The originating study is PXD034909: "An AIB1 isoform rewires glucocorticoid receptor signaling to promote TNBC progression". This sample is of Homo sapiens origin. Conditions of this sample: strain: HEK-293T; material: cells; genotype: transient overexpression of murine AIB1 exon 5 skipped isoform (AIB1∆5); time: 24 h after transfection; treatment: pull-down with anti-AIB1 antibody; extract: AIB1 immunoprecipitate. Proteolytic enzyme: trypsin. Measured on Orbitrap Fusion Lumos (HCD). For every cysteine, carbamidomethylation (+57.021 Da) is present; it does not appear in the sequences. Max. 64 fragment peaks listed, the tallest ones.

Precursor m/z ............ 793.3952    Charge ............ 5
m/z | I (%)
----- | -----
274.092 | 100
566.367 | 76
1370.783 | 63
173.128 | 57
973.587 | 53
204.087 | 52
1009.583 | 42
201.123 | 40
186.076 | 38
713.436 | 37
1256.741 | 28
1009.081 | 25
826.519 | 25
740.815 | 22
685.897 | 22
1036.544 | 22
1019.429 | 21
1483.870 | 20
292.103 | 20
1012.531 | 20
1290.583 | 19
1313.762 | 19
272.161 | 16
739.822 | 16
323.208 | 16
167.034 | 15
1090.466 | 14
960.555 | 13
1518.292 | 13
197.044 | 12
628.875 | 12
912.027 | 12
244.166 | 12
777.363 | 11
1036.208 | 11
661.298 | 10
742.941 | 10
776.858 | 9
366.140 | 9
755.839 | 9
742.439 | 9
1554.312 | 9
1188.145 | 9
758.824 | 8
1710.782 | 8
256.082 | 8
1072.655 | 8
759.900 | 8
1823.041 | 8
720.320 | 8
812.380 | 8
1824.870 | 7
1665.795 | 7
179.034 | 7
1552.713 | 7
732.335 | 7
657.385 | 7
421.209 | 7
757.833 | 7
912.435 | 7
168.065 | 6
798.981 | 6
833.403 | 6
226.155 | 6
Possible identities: none found